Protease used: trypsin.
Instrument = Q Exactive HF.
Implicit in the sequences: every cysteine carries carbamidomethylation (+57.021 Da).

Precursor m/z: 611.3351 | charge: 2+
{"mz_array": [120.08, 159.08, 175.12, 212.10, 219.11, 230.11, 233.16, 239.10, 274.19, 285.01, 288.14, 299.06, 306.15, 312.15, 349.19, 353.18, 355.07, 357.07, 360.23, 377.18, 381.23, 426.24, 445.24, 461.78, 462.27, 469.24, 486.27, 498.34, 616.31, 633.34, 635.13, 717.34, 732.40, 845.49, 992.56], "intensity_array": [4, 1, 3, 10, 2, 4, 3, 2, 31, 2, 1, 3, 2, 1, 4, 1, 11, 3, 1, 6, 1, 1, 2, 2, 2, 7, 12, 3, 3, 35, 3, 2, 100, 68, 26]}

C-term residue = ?
R (arginine).

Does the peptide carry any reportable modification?
None to report.

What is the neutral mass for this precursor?
1220.656 Da, obtained as 2 × (m/z − 1.00728).

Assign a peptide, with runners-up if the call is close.
ASAFIVFPDVR
Est. probability: 99%

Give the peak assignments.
{"175.12": "y1", "274.19": "y2", "486.27": "y4", "633.34": "y5", "732.40": "y6", "845.49": "y7", "992.56": "y8", "159.08": "b2", "230.11": "b3", "377.18": "b4", "469.24": "y4-NH3", "616.31": "y5-NH3", "212.10": "b3-H2O", "349.19": "a4", "219.11": "int(AF)", "288.14": "int(SAF-H2O)", "306.15": "int(SAF)", "312.15": "int(PDV)", "360.23": "int(FIV)", "120.08": "imm F"}

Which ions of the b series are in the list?
b2, b3 and b4.

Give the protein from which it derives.
D-lactate dehydrogenase (cytochrome) (CHLRE_06g288700v5, A8J2E9), residues 388 to 398 (other genes whose proteins hold it: 1).